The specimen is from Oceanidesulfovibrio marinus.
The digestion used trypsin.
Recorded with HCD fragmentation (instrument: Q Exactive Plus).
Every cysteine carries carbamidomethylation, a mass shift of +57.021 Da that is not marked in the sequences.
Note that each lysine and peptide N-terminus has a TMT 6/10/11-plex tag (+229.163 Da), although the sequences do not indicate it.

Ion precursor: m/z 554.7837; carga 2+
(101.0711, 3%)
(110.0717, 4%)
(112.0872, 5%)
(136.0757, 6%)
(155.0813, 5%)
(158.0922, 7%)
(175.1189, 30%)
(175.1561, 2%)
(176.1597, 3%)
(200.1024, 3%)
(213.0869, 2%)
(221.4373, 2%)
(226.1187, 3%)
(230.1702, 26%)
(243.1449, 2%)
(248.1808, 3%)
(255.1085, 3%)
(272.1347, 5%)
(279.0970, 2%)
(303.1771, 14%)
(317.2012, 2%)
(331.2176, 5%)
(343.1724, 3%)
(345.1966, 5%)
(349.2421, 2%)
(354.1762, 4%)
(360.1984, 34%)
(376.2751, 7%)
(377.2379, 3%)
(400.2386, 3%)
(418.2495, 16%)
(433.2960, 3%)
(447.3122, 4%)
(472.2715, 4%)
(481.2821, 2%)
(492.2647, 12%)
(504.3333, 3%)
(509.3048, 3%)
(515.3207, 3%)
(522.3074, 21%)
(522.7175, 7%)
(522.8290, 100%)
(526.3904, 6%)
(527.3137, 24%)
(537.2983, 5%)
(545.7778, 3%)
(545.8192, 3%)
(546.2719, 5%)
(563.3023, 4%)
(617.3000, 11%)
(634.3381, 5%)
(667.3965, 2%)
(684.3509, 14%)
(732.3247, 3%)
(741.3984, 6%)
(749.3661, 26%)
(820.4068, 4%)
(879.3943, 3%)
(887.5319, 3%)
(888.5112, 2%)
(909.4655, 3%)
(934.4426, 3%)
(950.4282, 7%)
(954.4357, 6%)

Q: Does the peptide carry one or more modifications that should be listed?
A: None.

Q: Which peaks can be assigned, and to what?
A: 175.1189 y1+ +R; 360.1984 y3+ +AN; 617.3000 y6+ +AAD; 732.3247 y7+ +D; 377.2379 b1+ +F; 492.2647 b2+ +D; 563.3023 b3+ +A; 634.3381 b4+ +A; 749.3661 b5+ +D; 820.4068 b6+ +A; 934.4426 b7+ +N; 158.0922 y1-NH3+; 272.1347 y2-NH3+; 343.1724 y3-NH3+; 349.2421 a1+; 545.7778 parent-H2O++; 112.0872 imm R-NH3; 230.1702 tag ion

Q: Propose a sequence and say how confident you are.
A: FDAADANR
ID confidence: 99%
Other contenders: n/a

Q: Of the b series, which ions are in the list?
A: b1, b2, b3, b4, b5, b6 and b7.

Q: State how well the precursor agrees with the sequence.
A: That is an error of +1.5 ppm, since the calculated m/z is 554.7829.

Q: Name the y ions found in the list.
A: y1, y3, y6 and y7.

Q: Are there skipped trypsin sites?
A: None were missed.